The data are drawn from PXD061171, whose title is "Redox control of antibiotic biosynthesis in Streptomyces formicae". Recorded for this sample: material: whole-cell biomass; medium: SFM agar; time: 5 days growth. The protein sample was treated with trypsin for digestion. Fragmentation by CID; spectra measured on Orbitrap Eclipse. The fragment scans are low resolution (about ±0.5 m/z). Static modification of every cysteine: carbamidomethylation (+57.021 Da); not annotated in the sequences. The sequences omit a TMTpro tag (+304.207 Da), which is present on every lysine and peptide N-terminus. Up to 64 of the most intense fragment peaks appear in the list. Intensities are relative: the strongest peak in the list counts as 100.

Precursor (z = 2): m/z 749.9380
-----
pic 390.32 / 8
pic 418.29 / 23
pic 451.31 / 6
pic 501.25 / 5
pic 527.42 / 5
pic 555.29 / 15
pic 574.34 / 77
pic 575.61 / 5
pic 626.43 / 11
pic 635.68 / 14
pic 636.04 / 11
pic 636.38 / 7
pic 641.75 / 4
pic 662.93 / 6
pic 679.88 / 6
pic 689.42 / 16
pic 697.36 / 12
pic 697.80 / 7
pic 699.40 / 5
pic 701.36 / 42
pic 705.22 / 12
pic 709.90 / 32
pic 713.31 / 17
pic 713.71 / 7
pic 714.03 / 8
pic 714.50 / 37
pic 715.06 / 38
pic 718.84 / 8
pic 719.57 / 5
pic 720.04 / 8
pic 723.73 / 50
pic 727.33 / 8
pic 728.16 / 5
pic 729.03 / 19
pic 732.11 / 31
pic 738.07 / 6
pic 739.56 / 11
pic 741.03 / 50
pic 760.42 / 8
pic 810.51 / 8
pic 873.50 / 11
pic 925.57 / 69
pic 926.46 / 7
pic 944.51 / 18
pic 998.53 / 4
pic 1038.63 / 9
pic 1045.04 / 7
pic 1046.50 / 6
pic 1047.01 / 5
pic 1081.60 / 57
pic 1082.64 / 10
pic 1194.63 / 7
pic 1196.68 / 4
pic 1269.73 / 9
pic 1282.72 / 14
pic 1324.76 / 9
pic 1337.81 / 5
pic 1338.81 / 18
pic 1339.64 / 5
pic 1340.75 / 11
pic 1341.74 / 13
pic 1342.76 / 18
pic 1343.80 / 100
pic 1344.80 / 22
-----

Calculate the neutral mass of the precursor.
From (m/z − 1.00728) × 2 we get 1497.861 Da.

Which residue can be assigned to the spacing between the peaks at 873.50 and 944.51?
The gap is 71.01, which matches alanine (A), residue mass 71.04.

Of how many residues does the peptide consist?
11 residues in total.

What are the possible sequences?
LHALADLSAQR [99%]

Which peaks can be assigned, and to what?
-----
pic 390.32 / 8 a1
pic 418.29 / 23 b1
pic 451.31 / 6 ?
pic 501.25 / 5 ?
pic 527.42 / 5 a2
pic 555.29 / 15 b2
pic 574.34 / 77 y5
pic 575.61 / 5 ?
pic 626.43 / 11 b3
pic 635.68 / 14 ?
pic 636.04 / 11 ?
pic 636.38 / 7 ?
pic 641.75 / 4 ?
pic 662.93 / 6 b10++
pic 679.88 / 6 ?
pic 689.42 / 16 y6
pic 697.36 / 12 ?
pic 697.80 / 7 ?
pic 699.40 / 5 ?
pic 701.36 / 42 ?
pic 705.22 / 12 ?
pic 709.90 / 32 ?
pic 713.31 / 17 ?
pic 713.71 / 7 ?
pic 714.03 / 8 ?
pic 714.50 / 37 ?
pic 715.06 / 38 ?
pic 718.84 / 8 ?
pic 719.57 / 5 ?
pic 720.04 / 8 ?
pic 723.73 / 50 ?
pic 727.33 / 8 ?
pic 728.16 / 5 ?
pic 729.03 / 19 ?
pic 732.11 / 31 ?
pic 738.07 / 6 ?
pic 739.56 / 11 b4
pic 741.03 / 50 parent-H2O++
pic 760.42 / 8 y7
pic 810.51 / 8 b5
pic 873.50 / 11 y8
pic 925.57 / 69 b6
pic 926.46 / 7 ?
pic 944.51 / 18 y9
pic 998.53 / 4 ?
pic 1038.63 / 9 b7
pic 1045.04 / 7 ?
pic 1046.50 / 6 ?
pic 1047.01 / 5 ?
pic 1081.60 / 57 y10
pic 1082.64 / 10 y10 13C
pic 1194.63 / 7 ?
pic 1196.68 / 4 b9
pic 1269.73 / 9 ?
pic 1282.72 / 14 ?
pic 1324.76 / 9 b10
pic 1337.81 / 5 ?
pic 1338.81 / 18 ?
pic 1339.64 / 5 ?
pic 1340.75 / 11 ?
pic 1341.74 / 13 ?
pic 1342.76 / 18 ?
pic 1343.80 / 100 ?
pic 1344.80 / 22 ?
-----

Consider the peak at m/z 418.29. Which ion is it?
The signal at m/z 418.29 corresponds to b1, namely the first residue (L), charge 1+.

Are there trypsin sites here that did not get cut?
Missed sites: 0.

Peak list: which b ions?
b1, b2, b3, b4, b5, b6, b7, b9 and b10.

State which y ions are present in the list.
y5, y6, y7, y8, y9 and y10.